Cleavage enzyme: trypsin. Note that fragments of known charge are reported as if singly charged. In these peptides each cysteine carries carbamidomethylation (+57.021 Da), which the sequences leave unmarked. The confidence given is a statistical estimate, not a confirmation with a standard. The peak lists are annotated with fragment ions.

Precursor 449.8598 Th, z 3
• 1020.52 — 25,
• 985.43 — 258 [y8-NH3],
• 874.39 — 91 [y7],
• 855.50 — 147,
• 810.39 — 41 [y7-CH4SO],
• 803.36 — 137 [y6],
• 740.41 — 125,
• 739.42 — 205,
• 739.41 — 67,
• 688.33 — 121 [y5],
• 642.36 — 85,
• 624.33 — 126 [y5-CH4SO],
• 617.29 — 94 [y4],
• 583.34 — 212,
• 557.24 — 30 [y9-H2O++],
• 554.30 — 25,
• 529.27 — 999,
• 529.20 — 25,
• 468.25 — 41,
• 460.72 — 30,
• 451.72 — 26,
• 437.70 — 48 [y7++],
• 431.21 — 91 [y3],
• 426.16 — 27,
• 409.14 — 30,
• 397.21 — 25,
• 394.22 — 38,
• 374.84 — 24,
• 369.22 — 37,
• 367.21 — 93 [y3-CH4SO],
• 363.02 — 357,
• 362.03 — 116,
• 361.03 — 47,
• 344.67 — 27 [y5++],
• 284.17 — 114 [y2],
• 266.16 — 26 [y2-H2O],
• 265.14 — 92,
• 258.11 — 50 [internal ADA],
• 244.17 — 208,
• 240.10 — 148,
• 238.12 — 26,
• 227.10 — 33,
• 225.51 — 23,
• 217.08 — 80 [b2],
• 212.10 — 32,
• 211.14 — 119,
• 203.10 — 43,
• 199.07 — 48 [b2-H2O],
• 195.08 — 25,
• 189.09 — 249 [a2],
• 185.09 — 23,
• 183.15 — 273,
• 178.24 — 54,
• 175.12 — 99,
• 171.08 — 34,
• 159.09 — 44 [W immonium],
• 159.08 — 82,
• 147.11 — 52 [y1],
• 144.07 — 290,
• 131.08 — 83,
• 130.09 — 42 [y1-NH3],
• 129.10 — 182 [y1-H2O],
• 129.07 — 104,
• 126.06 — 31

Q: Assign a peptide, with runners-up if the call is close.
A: DTEQADAWM(ox)HK [very strong, 99%]

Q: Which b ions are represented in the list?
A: b2.